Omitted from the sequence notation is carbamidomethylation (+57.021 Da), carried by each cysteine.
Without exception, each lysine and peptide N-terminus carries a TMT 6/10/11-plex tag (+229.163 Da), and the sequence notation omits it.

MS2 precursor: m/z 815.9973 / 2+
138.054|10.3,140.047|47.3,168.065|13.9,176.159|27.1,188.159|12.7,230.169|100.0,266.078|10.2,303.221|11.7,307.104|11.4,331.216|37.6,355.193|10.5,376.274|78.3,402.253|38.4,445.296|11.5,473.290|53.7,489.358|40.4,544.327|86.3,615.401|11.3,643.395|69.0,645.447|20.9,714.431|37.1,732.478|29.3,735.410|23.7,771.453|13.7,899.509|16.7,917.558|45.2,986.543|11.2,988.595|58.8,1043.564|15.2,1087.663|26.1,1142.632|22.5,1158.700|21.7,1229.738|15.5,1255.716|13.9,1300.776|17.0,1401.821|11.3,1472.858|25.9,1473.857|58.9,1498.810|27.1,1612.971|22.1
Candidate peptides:
1. TAAAVAGQSGVLK (very strong, 99%)
Mods: only the fixed ones; Molecular formula: C66[13C]8H129N17[15N]2O21; Calculated mass: 1629.9820 Da; Backbone bonds with an ion: 12 of 12; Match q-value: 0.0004
Assigned peaks: {"230.169": "intact tag", "544.327": "b4", "376.274": "y1", "643.395": "b5", "988.595": "y8", "473.290": "b3", "917.558": "y7", "489.358": "y2", "402.253": "b2", "331.216": "b1", "714.431": "b6", "732.478": "y5", "1087.663": "y9", "1142.632": "b11", "1158.700": "y10", "645.447": "y4", "1300.776": "y12", "899.509": "b8", "1229.738": "y11", "1043.564": "b10", "1255.716": "b12", "771.453": "b7", "303.221": "a1", "445.296": "a3", "615.401": "a5", "986.543": "b9"}

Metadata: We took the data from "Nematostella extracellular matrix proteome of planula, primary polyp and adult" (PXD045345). Derived from Nematostella vectensis. Experimental condition: material: decellularized mesoglea (extracellular matrix). Proteolytic enzyme: trypsin. The mass spectrometer was Q Exactive.